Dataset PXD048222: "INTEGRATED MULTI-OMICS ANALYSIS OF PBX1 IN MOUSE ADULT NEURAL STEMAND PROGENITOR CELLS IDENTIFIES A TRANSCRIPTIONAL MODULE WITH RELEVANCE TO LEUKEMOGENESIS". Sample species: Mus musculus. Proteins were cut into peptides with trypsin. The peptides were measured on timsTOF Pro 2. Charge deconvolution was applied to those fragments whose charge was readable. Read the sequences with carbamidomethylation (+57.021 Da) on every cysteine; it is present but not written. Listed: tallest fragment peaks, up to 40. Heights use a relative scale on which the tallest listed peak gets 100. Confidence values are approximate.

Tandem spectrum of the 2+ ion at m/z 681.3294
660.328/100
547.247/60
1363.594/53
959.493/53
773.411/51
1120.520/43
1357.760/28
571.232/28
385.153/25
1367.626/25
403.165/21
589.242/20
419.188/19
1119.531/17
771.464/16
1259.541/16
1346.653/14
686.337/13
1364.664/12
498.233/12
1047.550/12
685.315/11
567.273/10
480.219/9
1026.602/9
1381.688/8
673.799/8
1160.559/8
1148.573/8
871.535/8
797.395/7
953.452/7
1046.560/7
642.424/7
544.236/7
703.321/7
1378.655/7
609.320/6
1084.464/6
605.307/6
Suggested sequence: ELCWLLQDER
Probability: 99%
Modified residues: only the fixed ones
Molecular formula: C59H92N16O19S
Calculated mass: 1360.6445 Da
Precursor error: -0.2 ppm
Share of listed intensity explained: 51%
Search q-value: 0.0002
Fragment annotation: 419.188 is y3+; 547.247 is y4+; 660.328 is y5+; 773.411 is y6+; 959.493 is y7+; 1119.531 is y8+; 403.165 is b3+; 589.242 is b4+; 385.153 is b3-H2O+; 571.232 is b4-H2O+; 797.395 is b6-H2O+